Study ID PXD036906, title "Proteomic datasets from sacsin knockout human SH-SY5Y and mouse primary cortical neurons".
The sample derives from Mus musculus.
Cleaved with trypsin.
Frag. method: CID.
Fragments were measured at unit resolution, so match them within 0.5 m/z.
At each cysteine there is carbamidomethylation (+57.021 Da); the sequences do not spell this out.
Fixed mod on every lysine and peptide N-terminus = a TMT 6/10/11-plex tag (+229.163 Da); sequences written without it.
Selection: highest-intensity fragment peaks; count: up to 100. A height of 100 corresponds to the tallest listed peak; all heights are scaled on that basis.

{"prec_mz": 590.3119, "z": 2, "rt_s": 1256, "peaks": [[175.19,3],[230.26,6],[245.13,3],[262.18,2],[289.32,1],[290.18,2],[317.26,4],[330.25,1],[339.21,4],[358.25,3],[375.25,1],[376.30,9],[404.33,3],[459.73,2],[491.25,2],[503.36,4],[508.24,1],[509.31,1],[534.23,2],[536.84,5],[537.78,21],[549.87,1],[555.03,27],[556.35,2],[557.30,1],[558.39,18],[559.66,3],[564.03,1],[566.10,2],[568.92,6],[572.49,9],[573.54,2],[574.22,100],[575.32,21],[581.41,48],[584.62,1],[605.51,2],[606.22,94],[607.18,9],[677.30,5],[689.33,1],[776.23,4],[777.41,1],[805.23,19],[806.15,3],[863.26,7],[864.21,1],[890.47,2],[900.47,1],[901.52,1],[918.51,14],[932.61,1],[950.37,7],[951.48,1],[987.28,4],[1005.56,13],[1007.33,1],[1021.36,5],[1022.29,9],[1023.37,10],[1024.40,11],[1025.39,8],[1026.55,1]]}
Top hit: SSSDAQLSR, firm
Chemical formula: C44[13C]4H83N14[15N]O19; Precursor error: -0.1 ppm; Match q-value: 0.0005; Neutral mass: 1178.609 Da
Assigned peaks:
  175.19 y1
  503.36 y4
  574.22 y5
  776.23 y7
  863.26 y8
  317.26 b1
  404.33 b2
  491.25 b3
  606.22 b4
  677.30 b5
  805.23 b6
  918.51 b7
  1005.56 b8
  245.13 y2-NH3
  358.25 y3-NH3
  987.28 b8-H2O
  376.30 a2
  581.41 precursor-H2O^2+
  575.32 y5 isotope
  607.18 b4 isotope
  777.41 y7 isotope
  806.15 b6 isotope
  864.21 y8 isotope